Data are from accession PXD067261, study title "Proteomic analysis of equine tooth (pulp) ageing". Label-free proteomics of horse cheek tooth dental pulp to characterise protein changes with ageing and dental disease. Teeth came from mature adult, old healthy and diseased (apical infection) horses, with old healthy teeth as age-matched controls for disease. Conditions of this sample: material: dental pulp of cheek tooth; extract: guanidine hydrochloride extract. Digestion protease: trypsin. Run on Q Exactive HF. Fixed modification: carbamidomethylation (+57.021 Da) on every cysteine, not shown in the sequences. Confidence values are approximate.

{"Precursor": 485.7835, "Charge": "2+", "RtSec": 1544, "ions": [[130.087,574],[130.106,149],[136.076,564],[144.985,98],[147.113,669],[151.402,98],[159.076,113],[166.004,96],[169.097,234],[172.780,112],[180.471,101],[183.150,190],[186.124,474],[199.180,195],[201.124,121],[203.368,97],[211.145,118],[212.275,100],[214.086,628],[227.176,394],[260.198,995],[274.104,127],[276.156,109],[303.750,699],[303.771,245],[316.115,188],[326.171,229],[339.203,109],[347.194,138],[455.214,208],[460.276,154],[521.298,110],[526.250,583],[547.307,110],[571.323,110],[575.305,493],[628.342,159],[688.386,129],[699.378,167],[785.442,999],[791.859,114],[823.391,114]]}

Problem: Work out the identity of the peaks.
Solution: 785.442 = y7 | 260.198 = y2 | 147.113 = y1 | 526.250 = internal PLDEA | 130.087 = y1-NH3 | 575.305 = y5 | 186.124 = b2 | 169.097 = b2-NH3 | 326.171 = internal PLD | 455.214 = internal PLDE | 183.150 = internal PL-CO | 316.115 = internal DEA | 460.276 = y4 | 688.386 = y6 | 211.145 = internal PL

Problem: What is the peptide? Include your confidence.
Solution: GKPLDEALK
Confidence in the match: 0.99
Likely co-fragmented peptide: TGDAGPLGER, charge 2, m/z 486.74; its peaks: 159.076 = b2 | 274.104 = b3 | 571.323 = y5 | 628.342 = y6 | 699.378 = y7